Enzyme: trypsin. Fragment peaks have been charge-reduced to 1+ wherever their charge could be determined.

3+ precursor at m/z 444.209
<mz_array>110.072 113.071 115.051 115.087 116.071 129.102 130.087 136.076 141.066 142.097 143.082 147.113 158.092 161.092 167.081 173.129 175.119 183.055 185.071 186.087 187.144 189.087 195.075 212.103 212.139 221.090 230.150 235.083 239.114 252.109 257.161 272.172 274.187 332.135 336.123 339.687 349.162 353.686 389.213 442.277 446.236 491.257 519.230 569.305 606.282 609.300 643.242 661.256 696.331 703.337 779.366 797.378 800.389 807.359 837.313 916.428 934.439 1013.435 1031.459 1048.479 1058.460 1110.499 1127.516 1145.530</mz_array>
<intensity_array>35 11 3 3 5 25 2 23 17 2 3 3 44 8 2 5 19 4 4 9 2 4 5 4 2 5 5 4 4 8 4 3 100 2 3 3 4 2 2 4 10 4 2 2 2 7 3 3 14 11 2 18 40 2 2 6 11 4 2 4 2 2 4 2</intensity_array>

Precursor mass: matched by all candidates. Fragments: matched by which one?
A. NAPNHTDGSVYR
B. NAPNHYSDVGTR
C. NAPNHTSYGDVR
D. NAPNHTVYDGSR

Answer: C

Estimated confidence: almost certain, 99%
What each peak is: 110.072 [H immonium], 136.076 [Y immonium], 158.092 [a_2], 161.092 [int(TS-CO)], 175.119 [y_1], 186.087 [b_2], 189.087 [int(TS)], 212.103 [int(PN)], 221.090 [int(YG)], 239.114 [int(HT)], 252.109 [int(NH)], 257.161 [y_2-NH3], 274.187 [y_2], 349.162 [int(PNH)], 389.213 [y_3], 446.236 [y_4], 609.300 [y_5], 696.331 [y_6], 779.366 [y_7-H2O], 797.378 [y_7], 916.428 [y_8-H2O], 934.439 [y_8], 1031.459 [y_9-NH3], 1048.479 [y_9], 1127.516 [y_10-H2O], 1145.530 [y_10]